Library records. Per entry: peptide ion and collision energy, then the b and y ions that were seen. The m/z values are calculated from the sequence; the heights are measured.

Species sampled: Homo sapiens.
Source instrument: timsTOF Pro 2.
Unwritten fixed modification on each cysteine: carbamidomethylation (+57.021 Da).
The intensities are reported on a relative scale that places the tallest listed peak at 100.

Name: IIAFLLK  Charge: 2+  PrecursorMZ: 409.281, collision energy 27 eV
227.175 : 64 <b2>
298.213 : 72 <b3>
445.281 : 80 <b4>
520.349 : 62 <y4>
558.365 : 70 <b5>
591.386 : 100 <y5>
704.471 : 72 <y6>

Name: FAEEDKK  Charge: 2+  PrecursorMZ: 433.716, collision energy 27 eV
275.208 : 100 <y2>
390.235 : 73 <y3>
519.277 : 80 <y4>
648.320 : 79 <y5>
719.357 : 48 <y6>
720.320 : 76 <b6>

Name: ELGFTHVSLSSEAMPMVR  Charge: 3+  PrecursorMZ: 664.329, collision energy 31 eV
405.228 : 21 <y3>
502.281 : 100 <y4>
536.277 : 43 <b10²⁺>
633.321 : 40 <y5>
644.314 : 31 <b12²⁺>
679.833 : 29 <b13²⁺>
685.330 : 17 <b6>
704.358 : 43 <y6>
722.358 : 27 <y13²⁺>
772.882 : 24 <y14²⁺>
784.399 : 33 <b7>
833.401 : 23 <y7>
846.416 : 19 <y15²⁺>
871.431 : 31 <b8>
874.927 : 33 <y16²⁺>
920.433 : 18 <y8>
1007.465 : 27 <y9>
1071.547 : 21 <b10>
1287.622 : 19 <b12>

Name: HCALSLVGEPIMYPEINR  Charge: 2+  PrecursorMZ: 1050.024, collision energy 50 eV
298.097 : 85 <b2>
482.218 : 100 <b4>
682.334 : 48 <b6>
781.403 : 77 <b7>
791.405 : 74 <y6>
967.467 : 86 <b9>
1064.519 : 80 <b10>
1318.646 : 39 <y11>
1417.714 : 43 <y12>

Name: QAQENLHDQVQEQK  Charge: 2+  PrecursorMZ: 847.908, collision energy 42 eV
328.162 : 21 <b3>
404.214 : 100 <y3>
457.204 : 17 <b4>
532.273 : 45 <y4>
631.341 : 31 <y5>
684.331 : 23 <b6>
759.400 : 46 <y6>
821.390 : 41 <b7>
874.427 : 43 <y7>
936.417 : 37 <b8>
1011.485 : 59 <y8>
1064.476 : 29 <b9>
1124.569 : 29 <y9>
1163.544 : 54 <b10>
1238.612 : 18 <y10>
1291.603 : 37 <b11>
1367.655 : 4 <y11>
1420.645 : 32 <b12>

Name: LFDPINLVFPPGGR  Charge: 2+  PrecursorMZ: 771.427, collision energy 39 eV
261.160 : 32 <b2>
376.187 : 28 <b3>
386.215 : 41 <y4>
473.239 : 50 <b4>
483.267 : 88 <y5>
586.324 : 24 <b5>
630.336 : 74 <y6>
700.366 : 20 <b6>
729.404 : 48 <y7>
813.451 : 83 <b7>
842.488 : 42 <y8>
912.519 : 49 <b8>
956.531 : 100 <y9>
1059.587 : 16 <b9>
1166.668 : 42 <y11>

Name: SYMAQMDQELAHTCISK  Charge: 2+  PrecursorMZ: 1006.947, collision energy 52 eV
347.229 : 46 <y3>
382.143 : 21 <b3>
453.180 : 64 <b4>
507.260 : 100 <y4>
581.239 : 50 <b5>
608.307 : 65 <y5>
712.279 : 41 <b6>
745.366 : 36 <y6>
816.403 : 37 <y7>
827.306 : 47 <b7>
929.487 : 71 <y8>
1058.530 : 26 <y9>
1084.407 : 46 <b9>
1186.589 : 33 <y10>
1197.491 : 33 <b10>
1301.615 : 13 <y11>
1432.656 : 18 <y12>
1560.714 : 27 <y13>

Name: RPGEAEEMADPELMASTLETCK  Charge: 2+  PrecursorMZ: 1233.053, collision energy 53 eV
254.161 : 99 <b2>
640.305 : 61 <b6>
751.365 : 39 <y6>
838.398 : 35 <y7>
909.435 : 54 <y8>
971.425 : 76 <b9>
1040.475 : 18 <y9>
1086.452 : 100 <b10>
1312.547 : 55 <b12>
1379.655 : 49 <y12>

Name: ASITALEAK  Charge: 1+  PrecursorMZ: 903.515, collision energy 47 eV
373.208 : 18 <b4>
444.245 : 24 <b5>
460.277 : 12 <y4>
531.314 : 100 <y5>
557.329 : 13 <b6>
632.361 : 27 <y6>
686.372 : 39 <b7>

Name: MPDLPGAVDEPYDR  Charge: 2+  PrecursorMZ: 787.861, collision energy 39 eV
344.127 : 60 <b3>
457.212 : 100 <b4>
550.262 : 90 <y4>
554.264 : 31 <b5>
611.286 : 18 <b6>
679.305 : 54 <y5>
682.323 : 19 <b7>
781.391 : 18 <b8>
794.332 : 55 <y6>
893.400 : 28 <y7>
896.418 : 56 <b9>
964.437 : 41 <y8>
1021.458 : 50 <y9>
1025.461 : 15 <b10>
1118.511 : 74 <y10>
1122.514 : 21 <b11>
1346.622 : 11 <y12>

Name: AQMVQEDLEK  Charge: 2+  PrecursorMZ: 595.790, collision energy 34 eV
200.103 : 35 <b2>
276.155 : 7 <y2>
331.143 : 34 <b3>
389.239 : 86 <y3>
430.212 : 17 <b4>
504.266 : 86 <y4>
633.309 : 95 <y5>
687.313 : 16 <b6>
761.368 : 100 <y6>
802.340 : 6 <b7>
860.436 : 59 <y7>
991.477 : 93 <y8>

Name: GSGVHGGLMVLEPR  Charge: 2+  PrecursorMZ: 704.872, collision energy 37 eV
272.172 : 100 <y2>
438.210 : 79 <b5>
495.231 : 49 <b6>
665.337 : 45 <b8>
744.407 : 52 <y6>
796.377 : 53 <b9>
857.491 : 54 <y7>
895.445 : 41 <b10>
914.513 : 54 <y8>
971.534 : 99 <y9>
1008.530 : 44 <b11>
1108.593 : 58 <y10>
1137.572 : 28 <b12>